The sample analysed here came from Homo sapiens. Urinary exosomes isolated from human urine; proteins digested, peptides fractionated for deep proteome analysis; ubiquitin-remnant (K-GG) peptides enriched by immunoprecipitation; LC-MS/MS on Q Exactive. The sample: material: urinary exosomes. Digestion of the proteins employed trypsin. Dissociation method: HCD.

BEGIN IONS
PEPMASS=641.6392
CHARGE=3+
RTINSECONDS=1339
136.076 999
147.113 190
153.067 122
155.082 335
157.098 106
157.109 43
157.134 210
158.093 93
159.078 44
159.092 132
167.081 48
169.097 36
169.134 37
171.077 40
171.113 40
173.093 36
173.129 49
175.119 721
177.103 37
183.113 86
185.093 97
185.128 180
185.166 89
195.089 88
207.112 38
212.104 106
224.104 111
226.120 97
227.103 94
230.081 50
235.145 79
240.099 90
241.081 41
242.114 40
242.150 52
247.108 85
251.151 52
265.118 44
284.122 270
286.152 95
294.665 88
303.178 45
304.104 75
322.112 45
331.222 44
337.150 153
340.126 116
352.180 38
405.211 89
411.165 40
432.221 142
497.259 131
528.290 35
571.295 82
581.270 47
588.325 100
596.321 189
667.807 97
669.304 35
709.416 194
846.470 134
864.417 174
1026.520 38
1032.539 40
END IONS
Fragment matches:
175.119 → y1 +R
303.178 → y2 +Q
497.259 → y4 +GH
596.321 → y5 +V
709.416 → y6 +L
846.470 → y7 +H
1032.539 → y8 +W
340.126 → b3 +DSH
411.165 → b4 +A
581.270 → b6 +GL
157.109 → y1-H2O
158.093 → y1-NH3
286.152 → y2-NH3
322.112 → b3-H2O
157.098 → int VG
171.113 → int GL
195.089 → int GH
242.150 → int AGL
251.151 → int HL
405.211 → int AGLY
136.076 → imm Y
159.092 → imm W
Assignment: DSHAGLYM(+15.99)WHLVGHQR
Probability correct: 99%
Modifications: oxidation on M8
Error: -2.5 ppm
Intensity explained: 47%
Bonds covered: 10 of 15
Protein match: Secreted and transmembrane protein 1 (SECTM1, Q8WVN6)
Residues: 109-124
Protein's organism: Homo sapiens
Precursor neutral mass: 1921.896 Da
Residues the ladder does not order: D1-H3, G5-L6, Y7-M8, G13-H14